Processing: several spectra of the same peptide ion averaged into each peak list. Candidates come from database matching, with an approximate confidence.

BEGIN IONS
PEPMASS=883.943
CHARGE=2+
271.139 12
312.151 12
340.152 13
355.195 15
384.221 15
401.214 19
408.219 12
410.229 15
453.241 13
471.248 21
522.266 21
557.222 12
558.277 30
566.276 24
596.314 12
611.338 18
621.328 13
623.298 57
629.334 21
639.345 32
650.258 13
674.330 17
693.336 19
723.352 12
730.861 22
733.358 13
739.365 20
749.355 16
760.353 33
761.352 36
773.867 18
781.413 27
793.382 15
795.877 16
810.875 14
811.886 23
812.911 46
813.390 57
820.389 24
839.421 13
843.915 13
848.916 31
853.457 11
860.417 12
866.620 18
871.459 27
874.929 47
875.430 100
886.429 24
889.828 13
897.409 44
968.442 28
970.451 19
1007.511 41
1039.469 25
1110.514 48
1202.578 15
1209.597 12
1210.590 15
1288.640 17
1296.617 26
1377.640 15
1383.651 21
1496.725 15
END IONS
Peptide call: AAQLSSVAAAHHGSSSTGK
Match confidence: 0.99
Also possible: n/a
Calculated mass: 1765.8707 Da | Matched intensity: 56% | Bonds covered: 14 of 18
Interpreted peaks: 271.139 = b3; 384.221 = b4; 453.241 = b5-H2O; 471.248 = b5; 558.277 = b6; 566.276 = y6; 596.314 = y13-H2O^2+; 623.298 = y7; 639.345 = b7-H2O; 723.352 = b16-NH3^2+; 760.353 = y8; 773.867 = b17-NH3^2+; 781.413 = b9-H2O; 810.875 = b18^2+; 812.911 = y17^2+; 839.421 = y18-H2O^2+; 853.457 = b10-NH3; 874.929 = p-H2O^2+; 875.430 = p-NH3^2+; 897.409 = y9; 968.442 = y10; 1007.511 = b11; 1039.469 = y11; 1110.514 = y12; 1209.597 = y13; 1210.590 = y13 13C; 1288.640 = b14; 1296.617 = y14; 1383.651 = y15; 1496.725 = y16

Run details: The sample comes from Zea mays. Note that fragmentation was by CID.